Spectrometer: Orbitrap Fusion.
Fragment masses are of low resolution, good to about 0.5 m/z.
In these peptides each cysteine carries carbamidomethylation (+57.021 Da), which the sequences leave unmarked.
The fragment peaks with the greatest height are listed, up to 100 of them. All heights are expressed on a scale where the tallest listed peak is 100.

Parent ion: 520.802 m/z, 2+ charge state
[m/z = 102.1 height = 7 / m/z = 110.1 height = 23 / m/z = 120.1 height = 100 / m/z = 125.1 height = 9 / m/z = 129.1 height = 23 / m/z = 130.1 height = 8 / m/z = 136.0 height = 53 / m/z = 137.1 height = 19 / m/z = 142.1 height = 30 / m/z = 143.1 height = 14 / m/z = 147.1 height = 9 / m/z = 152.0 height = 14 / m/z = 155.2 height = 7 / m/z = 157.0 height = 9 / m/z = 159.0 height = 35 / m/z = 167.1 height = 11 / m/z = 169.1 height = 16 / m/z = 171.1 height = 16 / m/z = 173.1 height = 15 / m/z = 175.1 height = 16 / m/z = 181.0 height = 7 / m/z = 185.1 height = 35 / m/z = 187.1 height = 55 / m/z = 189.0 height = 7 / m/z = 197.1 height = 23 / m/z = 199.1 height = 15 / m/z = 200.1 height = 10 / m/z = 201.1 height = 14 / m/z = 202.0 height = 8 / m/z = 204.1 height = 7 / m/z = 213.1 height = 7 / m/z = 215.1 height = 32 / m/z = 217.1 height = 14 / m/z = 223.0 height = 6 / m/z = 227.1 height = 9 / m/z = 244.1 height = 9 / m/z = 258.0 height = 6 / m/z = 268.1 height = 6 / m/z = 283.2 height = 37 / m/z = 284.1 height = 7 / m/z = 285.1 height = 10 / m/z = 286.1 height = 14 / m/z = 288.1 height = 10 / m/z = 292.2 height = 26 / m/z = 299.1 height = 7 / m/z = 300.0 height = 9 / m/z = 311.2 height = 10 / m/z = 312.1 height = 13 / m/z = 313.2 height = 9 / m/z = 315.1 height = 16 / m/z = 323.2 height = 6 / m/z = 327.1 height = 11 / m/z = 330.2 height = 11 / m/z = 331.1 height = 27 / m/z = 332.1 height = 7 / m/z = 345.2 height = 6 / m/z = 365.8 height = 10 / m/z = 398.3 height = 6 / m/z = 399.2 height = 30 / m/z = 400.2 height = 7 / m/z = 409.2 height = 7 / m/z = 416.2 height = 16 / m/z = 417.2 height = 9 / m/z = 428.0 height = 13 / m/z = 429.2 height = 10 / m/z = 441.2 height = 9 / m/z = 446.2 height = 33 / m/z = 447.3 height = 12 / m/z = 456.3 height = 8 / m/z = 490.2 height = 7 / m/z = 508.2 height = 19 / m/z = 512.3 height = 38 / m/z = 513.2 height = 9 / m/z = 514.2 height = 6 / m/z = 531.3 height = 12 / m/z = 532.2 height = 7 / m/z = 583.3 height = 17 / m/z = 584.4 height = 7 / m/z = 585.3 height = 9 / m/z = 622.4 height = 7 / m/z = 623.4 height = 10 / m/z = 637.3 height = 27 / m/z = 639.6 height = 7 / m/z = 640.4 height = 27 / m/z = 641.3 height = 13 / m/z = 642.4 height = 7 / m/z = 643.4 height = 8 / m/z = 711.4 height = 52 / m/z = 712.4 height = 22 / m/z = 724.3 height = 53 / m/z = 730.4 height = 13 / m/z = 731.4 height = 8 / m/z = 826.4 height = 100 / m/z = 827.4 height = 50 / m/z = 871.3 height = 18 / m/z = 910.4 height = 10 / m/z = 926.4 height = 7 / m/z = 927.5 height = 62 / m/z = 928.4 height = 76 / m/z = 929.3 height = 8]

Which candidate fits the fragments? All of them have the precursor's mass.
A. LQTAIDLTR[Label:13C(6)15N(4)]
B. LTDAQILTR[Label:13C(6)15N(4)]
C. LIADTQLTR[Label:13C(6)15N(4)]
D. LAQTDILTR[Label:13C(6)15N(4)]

Answer: B (LTDAQILTR[Label:13C(6)15N(4)]). Compare the matched b and y ions: 8 for A, 11 for B, 8 for C and 8 for D.

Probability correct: 0.99
Explained peaks: 167.1: y1-18, 185.1: y1, 187.1: a2, 197.1: b2-18, 215.1: b2, 268.1: y2-18, 286.1: y2, 312.1: b3-18, 330.2: b3, 399.2: y3, 400.2: y3 iso1, 512.3: y4, 513.2: y4 iso1, 622.4: y5-18, 623.4: y5-17, 640.4: y5, 641.3: y5 iso1, 711.4: y6, 712.4: y6 iso1, 826.4: y7, 827.4: y7 iso1, 910.4: y8-17, 927.5: y8